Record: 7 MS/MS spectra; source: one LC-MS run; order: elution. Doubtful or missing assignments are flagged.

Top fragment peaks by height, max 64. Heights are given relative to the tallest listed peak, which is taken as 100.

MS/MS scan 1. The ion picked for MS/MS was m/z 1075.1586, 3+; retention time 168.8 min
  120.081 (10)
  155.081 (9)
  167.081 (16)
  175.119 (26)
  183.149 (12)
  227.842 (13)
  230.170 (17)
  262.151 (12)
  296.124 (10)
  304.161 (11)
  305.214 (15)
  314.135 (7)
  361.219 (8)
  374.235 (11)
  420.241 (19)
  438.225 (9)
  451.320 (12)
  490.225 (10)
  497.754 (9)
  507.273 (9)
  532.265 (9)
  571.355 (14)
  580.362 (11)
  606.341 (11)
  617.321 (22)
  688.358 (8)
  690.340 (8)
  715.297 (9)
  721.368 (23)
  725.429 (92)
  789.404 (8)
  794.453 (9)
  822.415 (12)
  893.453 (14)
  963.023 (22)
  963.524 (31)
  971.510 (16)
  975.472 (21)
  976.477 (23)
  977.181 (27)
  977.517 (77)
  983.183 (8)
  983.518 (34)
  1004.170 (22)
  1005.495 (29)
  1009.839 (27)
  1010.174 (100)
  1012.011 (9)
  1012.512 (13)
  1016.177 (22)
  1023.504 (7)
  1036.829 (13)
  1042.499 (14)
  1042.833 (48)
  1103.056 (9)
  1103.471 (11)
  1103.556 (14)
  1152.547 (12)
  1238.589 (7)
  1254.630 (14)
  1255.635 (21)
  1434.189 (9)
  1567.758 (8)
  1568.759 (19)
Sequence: [+304.2071]-SMSGHSGPGHMMN[+0.9840]RGGMSGRGSFAPGGASR
Estimated confidence: weak
Next best: [+304.2071]-SMSGHSGPGHMMNRGGMSGRGSFAPGGASR isolated at M+1 (very weak)
Peak assignments, taking the likeliest candidate:
  120.081 (10) = immonium F
  155.081 (9) = ?
  167.081 (16) = ?
  175.119 (26) = y(1)
  183.149 (12) = ?
  227.842 (13) = ?
  230.170 (17) = ?
  262.151 (12) = y(2)
  296.124 (10) = ?
  304.161 (11) = ?
  305.214 (15) = whole tag
  314.135 (7) = ?
  361.219 (8) = ?
  374.235 (11) = ?
  420.241 (19) = ?
  438.225 (9) = ?
  451.320 (12) = ?
  490.225 (10) = ?
  497.754 (9) = ?
  507.273 (9) = ?
  532.265 (9) = ?
  571.355 (14) = ?
  580.362 (11) = ?
  606.341 (11) = ?
  617.321 (22) = ?
  688.358 (8) = ?
  690.340 (8) = ?
  715.297 (9) = ?
  721.368 (23) = ?
  725.429 (92) = ?
  789.404 (8) = ?
  794.453 (9) = ?
  822.415 (12) = ?
  893.453 (14) = ?
  963.023 (22) = ?
  963.524 (31) = ?
  971.510 (16) = ?
  975.472 (21) = ?
  976.477 (23) = ?
  977.181 (27) = ?
  977.517 (77) = ?
  983.183 (8) = ?
  983.518 (34) = ?
  1004.170 (22) = ?
  1005.495 (29) = ?
  1009.839 (27) = ?
  1010.174 (100) = ?
  1012.011 (9) = ?
  1012.512 (13) = ?
  1016.177 (22) = ?
  1023.504 (7) = ?
  1036.829 (13) = ?
  1042.499 (14) = ?
  1042.833 (48) = ?
  1103.056 (9) = ?
  1103.471 (11) = ?
  1103.556 (14) = ?
  1152.547 (12) = ?
  1238.589 (7) = ?
  1254.630 (14) = ?
  1255.635 (21) = ?
  1434.189 (9) = ?
  1567.758 (8) = ?
  1568.759 (19) = ?

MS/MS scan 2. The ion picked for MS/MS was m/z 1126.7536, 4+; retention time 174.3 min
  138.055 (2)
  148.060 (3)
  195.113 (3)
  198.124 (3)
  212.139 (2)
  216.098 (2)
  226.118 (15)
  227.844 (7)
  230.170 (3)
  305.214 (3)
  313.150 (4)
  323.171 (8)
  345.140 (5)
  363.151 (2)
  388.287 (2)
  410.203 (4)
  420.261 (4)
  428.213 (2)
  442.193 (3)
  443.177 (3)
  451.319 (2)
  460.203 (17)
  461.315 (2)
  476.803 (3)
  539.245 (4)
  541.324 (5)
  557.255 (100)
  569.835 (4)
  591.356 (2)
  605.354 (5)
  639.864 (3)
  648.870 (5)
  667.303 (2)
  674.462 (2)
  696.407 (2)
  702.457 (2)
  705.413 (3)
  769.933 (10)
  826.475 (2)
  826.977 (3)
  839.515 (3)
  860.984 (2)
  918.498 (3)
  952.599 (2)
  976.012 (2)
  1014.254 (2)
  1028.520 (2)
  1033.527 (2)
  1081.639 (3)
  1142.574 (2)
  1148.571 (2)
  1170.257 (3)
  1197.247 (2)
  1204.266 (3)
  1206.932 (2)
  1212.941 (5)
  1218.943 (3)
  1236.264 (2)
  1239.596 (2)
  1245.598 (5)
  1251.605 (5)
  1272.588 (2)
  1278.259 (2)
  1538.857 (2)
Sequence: [+304.2071]-RQLHLEGASLELS[+79.9663]DDDTES[+79.9663]K[+304.2071]TS[+79.9663]DVNETQPPQSE
Estimated confidence: very weak
Next best: [+304.2071]-RQLHLEGASLELS[+79.9663]DDDTESK[+304.2071]T[+79.9663]S[+79.9663]DVNETQPPQSE (very weak); [+304.2071]-RQLHLEGASLELS[+79.9663]DDDTES[+79.9663]K[+304.2071]T[+79.9663]SDVNETQPPQSE (very weak); [+304.2071]-RQLHLEGASLELS[+79.9663]DDDTESK[+304.2071]TS[+79.9663]DVNET[+79.9663]QPPQSE (very weak)
Peak assignments, taking the likeliest candidate:
  138.055 (2) = ?
  148.060 (3) = y(1)
  195.113 (3) = internal-PP
  198.124 (3) = internal-QP-CO
  212.139 (2) = ?
  216.098 (2) = internal-QS
  226.118 (15) = internal-QP
  227.844 (7) = ?
  230.170 (3) = ?
  305.214 (3) = whole tag
  313.150 (4) = internal-PQS
  323.171 (8) = internal-QPP
  345.140 (5) = y(3)-H2O
  363.151 (2) = y(3)
  388.287 (2) = ?
  410.203 (4) = internal-PPQS
  420.261 (4) = b(4)²⁺
  428.213 (2) = ?
  442.193 (3) = y(4)-H2O
  443.177 (3) = y(4)-NH3
  451.319 (2) = ?
  460.203 (17) = y(4)
  461.315 (2) = b(1)
  476.803 (3) = b(5)²⁺
  539.245 (4) = y(5)-H2O
  541.324 (5) = b(6)²⁺
  557.255 (100) = y(5)
  569.835 (4) = b(7)²⁺
  591.356 (2) = ?
  605.354 (5) = b(8)²⁺
  639.864 (3) = b(9)-H2O²⁺
  648.870 (5) = b(9)²⁺
  667.303 (2) = y(6)-H2O
  674.462 (2) = a(3)
  696.407 (2) = b(10)-H2O²⁺
  702.457 (2) = b(3)
  705.413 (3) = b(10)²⁺
  769.933 (10) = b(11)²⁺
  826.475 (2) = b(12)²⁺
  826.977 (3) = b(12)²⁺ iso1
  839.515 (3) = b(4)
  860.984 (2) = b(13)-H3PO4²⁺
  918.498 (3) = b(14)-H3PO4²⁺
  952.599 (2) = b(5)
  976.012 (2) = b(15)-H3PO4²⁺
  1014.254 (2) = ?
  1028.520 (2) = ?
  1033.527 (2) = b(16)-H3PO4²⁺
  1081.639 (3) = b(6)
  1142.574 (2) = ?
  1148.571 (2) = b(18)-H3PO4²⁺
  1170.257 (3) = ?
  1197.247 (2) = ?
  1204.266 (3) = ?
  1206.932 (2) = ?
  1212.941 (5) = ?
  1218.943 (3) = ?
  1236.264 (2) = ?
  1239.596 (2) = ?
  1245.598 (5) = ?
  1251.605 (5) = ?
  1272.588 (2) = ?
  1278.259 (2) = ?
  1538.857 (2) = b(11)

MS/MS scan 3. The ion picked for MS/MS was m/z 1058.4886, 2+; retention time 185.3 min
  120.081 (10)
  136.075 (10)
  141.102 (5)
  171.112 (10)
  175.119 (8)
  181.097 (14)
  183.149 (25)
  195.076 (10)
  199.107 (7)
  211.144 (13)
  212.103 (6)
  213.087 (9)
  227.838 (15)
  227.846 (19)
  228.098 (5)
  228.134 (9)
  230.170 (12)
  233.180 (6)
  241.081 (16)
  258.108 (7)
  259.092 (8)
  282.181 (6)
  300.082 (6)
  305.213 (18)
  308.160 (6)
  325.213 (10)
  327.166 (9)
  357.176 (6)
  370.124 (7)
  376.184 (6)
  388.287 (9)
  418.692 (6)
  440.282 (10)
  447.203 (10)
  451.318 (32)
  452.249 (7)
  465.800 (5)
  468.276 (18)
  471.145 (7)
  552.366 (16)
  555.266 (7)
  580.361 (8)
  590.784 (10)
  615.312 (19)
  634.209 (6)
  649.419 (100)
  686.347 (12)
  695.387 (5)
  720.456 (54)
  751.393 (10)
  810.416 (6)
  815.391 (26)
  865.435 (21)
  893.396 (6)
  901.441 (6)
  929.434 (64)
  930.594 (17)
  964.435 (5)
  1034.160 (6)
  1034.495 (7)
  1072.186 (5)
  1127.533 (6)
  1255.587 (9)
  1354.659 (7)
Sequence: [+304.2071]-YM[+15.9949]AENPTAGVVQEEEE
Estimated confidence: very strong
Theoretical neutral mass: 2114.9639 Da | Precursor mass error: -0.6 ppm | Explained intensity: 32% | Bonds covered: 8 of 15 | Peptide ends: one end was not made by the enzyme
Peak assignments:
  120.081 (10) = ?
  136.075 (10) = immonium Y
  141.102 (5) = ?
  171.112 (10) = ?
  175.119 (8) = ?
  181.097 (14) = ?
  183.149 (25) = ?
  195.076 (10) = ?
  199.107 (7) = ?
  211.144 (13) = ?
  212.103 (6) = ?
  213.087 (9) = ?
  227.838 (15) = ?
  227.846 (19) = ?
  228.098 (5) = ?
  228.134 (9) = internal-AGV
  230.170 (12) = ?
  233.180 (6) = ?
  241.081 (16) = ?
  258.108 (7) = ?
  259.092 (8) = y(2)-H2O
  282.181 (6) = ?
  300.082 (6) = ?
  305.213 (18) = whole tag
  308.160 (6) = ?
  325.213 (10) = ?
  327.166 (9) = internal-PTAG
  357.176 (6) = internal-VQE
  370.124 (7) = ?
  376.184 (6) = ?
  388.287 (9) = ?
  418.692 (6) = ?
  440.282 (10) = a(1)
  447.203 (10) = ?
  451.318 (32) = ?
  452.249 (7) = ?
  465.800 (5) = ?
  468.276 (18) = b(1)
  471.145 (7) = ?
  552.366 (16) = ?
  555.266 (7) = ?
  580.361 (8) = ?
  590.784 (10) = ?
  615.312 (19) = b(2)
  634.209 (6) = ?
  649.419 (100) = ?
  686.347 (12) = b(3)
  695.387 (5) = ?
  720.456 (54) = ?
  751.393 (10) = b(4)-CH4SO
  810.416 (6) = ?
  815.391 (26) = b(4)
  865.435 (21) = b(5)-CH4SO
  893.396 (6) = ?
  901.441 (6) = a(5)
  929.434 (64) = b(5)
  930.594 (17) = ?
  964.435 (5) = ?
  1034.160 (6) = ?
  1034.495 (7) = ?
  1072.186 (5) = ?
  1127.533 (6) = b(7)
  1255.587 (9) = b(9)
  1354.659 (7) = b(10)

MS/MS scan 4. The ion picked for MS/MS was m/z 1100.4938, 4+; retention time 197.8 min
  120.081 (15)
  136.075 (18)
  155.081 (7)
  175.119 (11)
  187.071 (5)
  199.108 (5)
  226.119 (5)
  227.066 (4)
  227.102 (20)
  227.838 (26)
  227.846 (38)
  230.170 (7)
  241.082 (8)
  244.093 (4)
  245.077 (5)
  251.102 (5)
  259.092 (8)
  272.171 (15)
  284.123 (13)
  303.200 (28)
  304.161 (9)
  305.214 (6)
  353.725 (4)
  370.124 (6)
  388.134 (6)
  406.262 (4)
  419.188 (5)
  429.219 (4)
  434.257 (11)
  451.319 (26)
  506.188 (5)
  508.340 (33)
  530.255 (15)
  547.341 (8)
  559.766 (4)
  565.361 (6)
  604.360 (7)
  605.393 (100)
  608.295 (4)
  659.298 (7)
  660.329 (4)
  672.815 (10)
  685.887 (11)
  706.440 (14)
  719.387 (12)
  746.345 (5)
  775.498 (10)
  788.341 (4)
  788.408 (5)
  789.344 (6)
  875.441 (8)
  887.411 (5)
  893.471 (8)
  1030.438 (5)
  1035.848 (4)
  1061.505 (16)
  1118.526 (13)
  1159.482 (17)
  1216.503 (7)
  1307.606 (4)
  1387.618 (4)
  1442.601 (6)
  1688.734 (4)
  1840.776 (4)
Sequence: [+304.2071]-Q[+0.9840]LGDS[+79.9663]SGEGPEFVEEEEEVALRS[+79.9663]DSEGSDYTPGK[+304.2071]
Estimated confidence: strong
Theoretical neutral mass: 4397.9122 Da | Precursor mass error: +7.7 ppm | Explained intensity: 65% | Bonds covered: 13 of 33
Peak assignments:
  120.081 (15) = immonium F
  136.075 (18) = immonium Y
  155.081 (7) = internal-GP
  175.119 (11) = ?
  187.071 (5) = internal-GE
  199.108 (5) = internal-TP
  226.119 (5) = ?
  227.066 (4) = ?
  227.102 (20) = internal-PE
  227.838 (26) = ?
  227.846 (38) = ?
  230.170 (7) = ?
  241.082 (8) = internal-EE-H2O
  244.093 (4) = internal-GEG
  245.077 (5) = ?
  251.102 (5) = ?
  259.092 (8) = internal-EE
  272.171 (15) = ?
  284.123 (13) = internal-EGP
  303.200 (28) = y(3)²⁺
  304.161 (9) = ?
  305.214 (6) = whole tag
  353.725 (4) = y(4)²⁺
  370.124 (6) = internal-EEE-H2O
  388.134 (6) = internal-EEE
  406.262 (4) = a(1)
  419.188 (5) = ?
  429.219 (4) = ?
  434.257 (11) = b(1)
  451.319 (26) = y(1)
  506.188 (5) = ?
  508.340 (33) = y(2)
  530.255 (15) = ?
  547.341 (8) = b(2)
  559.766 (4) = ?
  565.361 (6) = ?
  604.360 (7) = b(3)
  605.393 (100) = y(3)
  608.295 (4) = ?
  659.298 (7) = ?
  660.329 (4) = ?
  672.815 (10) = ?
  685.887 (11) = ?
  706.440 (14) = y(4)
  719.387 (12) = b(4)
  746.345 (5) = ?
  775.498 (10) = ?
  788.341 (4) = ?
  788.408 (5) = b(5)-H3PO4
  789.344 (6) = ?
  875.441 (8) = b(6)-H3PO4
  887.411 (5) = ?
  893.471 (8) = ?
  1030.438 (5) = b(7)
  1035.848 (4) = ?
  1061.505 (16) = b(8)-H3PO4
  1118.526 (13) = b(9)-H3PO4
  1159.482 (17) = b(8)
  1216.503 (7) = b(9)
  1307.606 (4) = ?
  1387.618 (4) = ?
  1442.601 (6) = b(11)
  1688.734 (4) = b(13)
  1840.776 (4) = y(30)²⁺

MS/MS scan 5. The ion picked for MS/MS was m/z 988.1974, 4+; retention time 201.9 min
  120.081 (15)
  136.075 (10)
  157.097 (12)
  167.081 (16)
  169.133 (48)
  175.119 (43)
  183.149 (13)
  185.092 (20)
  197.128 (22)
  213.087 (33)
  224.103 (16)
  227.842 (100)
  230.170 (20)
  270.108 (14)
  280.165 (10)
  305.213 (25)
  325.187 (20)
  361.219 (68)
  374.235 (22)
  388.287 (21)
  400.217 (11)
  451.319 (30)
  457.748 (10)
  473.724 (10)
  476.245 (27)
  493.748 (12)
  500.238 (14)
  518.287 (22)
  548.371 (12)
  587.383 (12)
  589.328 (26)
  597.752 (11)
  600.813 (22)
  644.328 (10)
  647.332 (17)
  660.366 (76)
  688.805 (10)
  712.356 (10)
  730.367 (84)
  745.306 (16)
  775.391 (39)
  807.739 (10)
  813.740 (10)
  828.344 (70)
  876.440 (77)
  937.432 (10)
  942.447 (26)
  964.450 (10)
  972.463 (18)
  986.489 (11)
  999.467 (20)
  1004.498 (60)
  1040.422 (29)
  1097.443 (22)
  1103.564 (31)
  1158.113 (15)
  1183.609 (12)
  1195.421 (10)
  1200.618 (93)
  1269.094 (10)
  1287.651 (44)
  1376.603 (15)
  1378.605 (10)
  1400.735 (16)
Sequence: [+304.2071]-S[+79.9663]GSET[+79.9663]PDGPLS[+79.9663]PGK[+304.2071]M[+15.9949]EDISPVQTDALDSVR
Estimated confidence: moderate
Next best: [+304.2071]-SGS[+79.9663]ET[+79.9663]PDGPLS[+79.9663]PGK[+304.2071]M[+15.9949]EDISPVQTDALDSVR (very weak)
Peak assignments, taking the likeliest candidate:
  120.081 (15) = ?
  136.075 (10) = ?
  157.097 (12) = internal-SP-CO
  167.081 (16) = internal-SP-H2O
  169.133 (48) = internal-PV-CO
  175.119 (43) = y(1)
  183.149 (13) = ?
  185.092 (20) = internal-SP
  197.128 (22) = internal-PV
  213.087 (33) = internal-PD
  224.103 (16) = ?
  227.842 (100) = ?
  230.170 (20) = ?
  270.108 (14) = internal-PDG
  280.165 (10) = ?
  305.213 (25) = whole tag
  325.187 (20) = internal-PVQ
  361.219 (68) = y(3)
  374.235 (22) = ?
  388.287 (21) = ?
  400.217 (11) = ?
  451.319 (30) = ?
  457.748 (10) = ?
  473.724 (10) = ?
  476.245 (27) = y(4)
  493.748 (12) = y(9)-H2O²⁺
  500.238 (14) = ?
  518.287 (22) = b(3)-H3PO4
  548.371 (12) = ?
  587.383 (12) = internal-PGK[+304.2071]
  589.328 (26) = y(5)
  597.752 (11) = ?
  600.813 (22) = y(11)²⁺
  644.328 (10) = y(12)²⁺
  647.332 (17) = b(4)-H3PO4
  660.366 (76) = y(6)
  688.805 (10) = ?
  712.356 (10) = ?
  730.367 (84) = ?
  745.306 (16) = b(4)
  775.391 (39) = y(7)
  807.739 (10) = ?
  813.740 (10) = ?
  828.344 (70) = b(5)-H3PO4
  876.440 (77) = y(8)
  937.432 (10) = ?
  942.447 (26) = ?
  964.450 (10) = ?
  972.463 (18) = ?
  986.489 (11) = y(9)-H2O
  999.467 (20) = ?
  1004.498 (60) = y(9)
  1040.422 (29) = b(7)-H3PO4
  1097.443 (22) = b(8)-H3PO4
  1103.564 (31) = y(10)
  1158.113 (15) = ?
  1183.609 (12) = ?
  1195.421 (10) = b(8)
  1200.618 (93) = y(11)
  1269.094 (10) = ?
  1287.651 (44) = y(12)
  1376.603 (15) = ?
  1378.605 (10) = ?
  1400.735 (16) = y(13)

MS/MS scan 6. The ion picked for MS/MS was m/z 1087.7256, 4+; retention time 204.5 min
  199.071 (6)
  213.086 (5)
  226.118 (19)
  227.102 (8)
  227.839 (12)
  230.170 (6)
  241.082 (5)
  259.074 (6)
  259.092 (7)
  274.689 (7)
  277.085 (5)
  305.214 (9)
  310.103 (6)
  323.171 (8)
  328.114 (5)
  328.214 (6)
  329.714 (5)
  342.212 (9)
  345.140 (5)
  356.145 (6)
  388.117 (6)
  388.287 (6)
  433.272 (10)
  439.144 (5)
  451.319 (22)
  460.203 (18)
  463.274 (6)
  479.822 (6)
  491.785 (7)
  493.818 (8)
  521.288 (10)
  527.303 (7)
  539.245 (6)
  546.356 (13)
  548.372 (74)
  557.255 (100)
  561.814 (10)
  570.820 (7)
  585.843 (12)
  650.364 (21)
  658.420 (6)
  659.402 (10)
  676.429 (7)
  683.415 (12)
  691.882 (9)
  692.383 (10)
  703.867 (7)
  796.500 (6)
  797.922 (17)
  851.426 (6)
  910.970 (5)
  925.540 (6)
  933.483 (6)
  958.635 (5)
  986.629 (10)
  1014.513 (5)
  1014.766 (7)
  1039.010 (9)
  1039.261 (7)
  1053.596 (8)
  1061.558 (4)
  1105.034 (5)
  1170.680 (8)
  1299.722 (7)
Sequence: [+304.2071]-QLHLEGASLELS[+79.9663]DDDTES[+79.9663]K[+304.2071]TS[+79.9663]DVNETQPPQSE
Estimated confidence: very weak
Next best: [+304.2071]-QLHLEGASLELSDDDTES[+79.9663]K[+304.2071]TS[+79.9663]DVNET[+79.9663]QPPQSE (very weak); [+304.2071]-QLHLEGASLELSDDDTES[+79.9663]K[+304.2071]T[+79.9663]S[+79.9663]DVNETQPPQSE (very weak); [+304.2071]-QLHLEGASLELSDDDT[+79.9663]ES[+79.9663]K[+304.2071]TS[+79.9663]DVNETQPPQSE (very weak)
Peak assignments, taking the likeliest candidate:
  199.071 (6) = ?
  213.086 (5) = ?
  226.118 (19) = ?
  227.102 (8) = ?
  227.839 (12) = ?
  230.170 (6) = ?
  241.082 (5) = ?
  259.074 (6) = ?
  259.092 (7) = ?
  274.689 (7) = ?
  277.085 (5) = ?
  305.214 (9) = whole tag
  310.103 (6) = ?
  323.171 (8) = internal-QPP
  328.114 (5) = ?
  328.214 (6) = ?
  329.714 (5) = ?
  342.212 (9) = b(3)²⁺
  345.140 (5) = y(3)-H2O
  356.145 (6) = ?
  388.117 (6) = ?
  388.287 (6) = ?
  433.272 (10) = b(1)
  439.144 (5) = ?
  451.319 (22) = ?
  460.203 (18) = y(4)
  463.274 (6) = b(5)²⁺
  479.822 (6) = ?
  491.785 (7) = b(6)²⁺
  493.818 (8) = ?
  521.288 (10) = ?
  527.303 (7) = b(7)²⁺
  539.245 (6) = y(5)-H2O
  546.356 (13) = b(2)
  548.372 (74) = ?
  557.255 (100) = y(5)
  561.814 (10) = b(8)-H2O²⁺
  570.820 (7) = b(8)²⁺
  585.843 (12) = ?
  650.364 (21) = ?
  658.420 (6) = ?
  659.402 (10) = ?
  676.429 (7) = ?
  683.415 (12) = b(3)
  691.882 (9) = b(10)²⁺
  692.383 (10) = b(10)²⁺ iso1
  703.867 (7) = ?
  796.500 (6) = b(4)
  797.922 (17) = ?
  851.426 (6) = ?
  910.970 (5) = ?
  925.540 (6) = b(5)
  933.483 (6) = ?
  958.635 (5) = ?
  986.629 (10) = ?
  1014.513 (5) = ?
  1014.766 (7) = ?
  1039.010 (9) = ?
  1039.261 (7) = ?
  1053.596 (8) = b(7)
  1061.558 (4) = ?
  1105.034 (5) = ?
  1170.680 (8) = ?
  1299.722 (7) = ?

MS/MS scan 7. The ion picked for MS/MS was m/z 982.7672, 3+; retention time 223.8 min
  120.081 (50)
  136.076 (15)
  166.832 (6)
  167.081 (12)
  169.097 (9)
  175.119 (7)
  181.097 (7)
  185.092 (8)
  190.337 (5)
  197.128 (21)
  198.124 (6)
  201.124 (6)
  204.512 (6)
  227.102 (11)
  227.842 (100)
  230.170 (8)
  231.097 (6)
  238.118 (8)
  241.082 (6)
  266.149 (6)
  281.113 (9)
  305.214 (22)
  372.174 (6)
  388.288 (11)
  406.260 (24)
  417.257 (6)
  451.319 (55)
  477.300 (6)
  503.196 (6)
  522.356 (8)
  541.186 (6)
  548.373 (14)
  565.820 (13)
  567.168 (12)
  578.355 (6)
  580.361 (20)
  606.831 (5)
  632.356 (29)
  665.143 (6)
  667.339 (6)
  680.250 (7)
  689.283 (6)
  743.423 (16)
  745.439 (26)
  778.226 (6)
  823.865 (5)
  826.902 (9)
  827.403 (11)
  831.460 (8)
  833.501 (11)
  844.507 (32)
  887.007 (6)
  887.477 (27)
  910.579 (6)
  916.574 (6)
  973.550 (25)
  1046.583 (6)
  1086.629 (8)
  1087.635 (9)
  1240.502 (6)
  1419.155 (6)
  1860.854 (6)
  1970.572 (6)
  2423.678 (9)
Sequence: [+304.2071]-TPELVELS[+79.9663]S[+79.9663]DS[+79.9663]EDLGSYEK[+304.2071]
Estimated confidence: strong
Theoretical neutral mass: 2945.2770 Da | Precursor mass error: +0.9 ppm | Explained intensity: 37% | Bonds covered: 10 of 18
Peak assignments:
  120.081 (50) = ?
  136.076 (15) = immonium Y
  166.832 (6) = ?
  167.081 (12) = ?
  169.097 (9) = ?
  175.119 (7) = ?
  181.097 (7) = ?
  185.092 (8) = ?
  190.337 (5) = ?
  197.128 (21) = ?
  198.124 (6) = ?
  201.124 (6) = ?
  204.512 (6) = ?
  227.102 (11) = ?
  227.842 (100) = ?
  230.170 (8) = ?
  231.097 (6) = ?
  238.118 (8) = ?
  241.082 (6) = ?
  266.149 (6) = ?
  281.113 (9) = ?
  305.214 (22) = whole tag
  372.174 (6) = ?
  388.288 (11) = ?
  406.260 (24) = b(1)
  417.257 (6) = ?
  451.319 (55) = y(1)
  477.300 (6) = ?
  503.196 (6) = ?
  522.356 (8) = ?
  541.186 (6) = ?
  548.373 (14) = ?
  565.820 (13) = ?
  567.168 (12) = ?
  578.355 (6) = ?
  580.361 (20) = y(2)
  606.831 (5) = ?
  632.356 (29) = b(3)
  665.143 (6) = ?
  667.339 (6) = ?
  680.250 (7) = ?
  689.283 (6) = ?
  743.423 (16) = y(3)
  745.439 (26) = b(4)
  778.226 (6) = ?
  823.865 (5) = ?
  826.902 (9) = ?
  827.403 (11) = ?
  831.460 (8) = ?
  833.501 (11) = ?
  844.507 (32) = b(5)
  887.007 (6) = ?
  887.477 (27) = y(5)
  910.579 (6) = ?
  916.574 (6) = ?
  973.550 (25) = b(6)
  1046.583 (6) = ?
  1086.629 (8) = b(7)
  1087.635 (9) = b(7) iso1
  1240.502 (6) = ?
  1419.155 (6) = ?
  1860.854 (6) = ?
  1970.572 (6) = ?
  2423.678 (9) = ?

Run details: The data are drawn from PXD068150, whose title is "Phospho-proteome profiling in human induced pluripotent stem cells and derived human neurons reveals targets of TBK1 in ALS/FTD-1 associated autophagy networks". Species of origin: Homo sapiens. Sample conditions: method: TMTpro 18-plex, Orbitrap HCD MS2. Protein digestion was performed with trypsin. Acquired with HCD fragmentation.